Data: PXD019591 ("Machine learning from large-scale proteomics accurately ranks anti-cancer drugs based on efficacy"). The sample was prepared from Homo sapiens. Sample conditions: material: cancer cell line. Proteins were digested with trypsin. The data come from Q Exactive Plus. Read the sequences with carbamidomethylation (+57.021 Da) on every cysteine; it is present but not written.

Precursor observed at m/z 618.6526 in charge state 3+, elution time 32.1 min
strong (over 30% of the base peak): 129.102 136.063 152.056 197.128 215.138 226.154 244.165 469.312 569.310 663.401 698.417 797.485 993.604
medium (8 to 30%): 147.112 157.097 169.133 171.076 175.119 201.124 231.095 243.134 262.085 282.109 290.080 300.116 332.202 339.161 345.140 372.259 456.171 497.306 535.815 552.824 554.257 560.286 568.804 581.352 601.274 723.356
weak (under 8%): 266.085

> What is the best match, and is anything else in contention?
* ELNNTCEPVVTQPKPK: 0.99

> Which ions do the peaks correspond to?
ion	m/z
y1-H2O	129.102
y1	147.112
PV-CO internal	169.133
PV internal	197.128
VT internal	201.124
a2	215.138
y2-H2O	226.154
b2	243.134
y2	244.165
TC internal	262.085
CE internal	290.080
y3	372.259
y4	469.312
y9²⁺	497.306
y10-H2O²⁺	552.824
b5-H2O	554.257
y6	698.417
y7	797.485
y9	993.604

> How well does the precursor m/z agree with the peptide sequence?
A theoretical m/z of 618.6524 puts the error at +0.4 ppm.

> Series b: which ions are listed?
b2.

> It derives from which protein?
Heat shock protein 105 kDa (HSPH1, Q92598), residues 791 to 806.

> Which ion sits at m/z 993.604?
The peak at m/z 993.604 belongs to y9, i.e. the last 9 residues (PVVTQPKPK), charge 1+.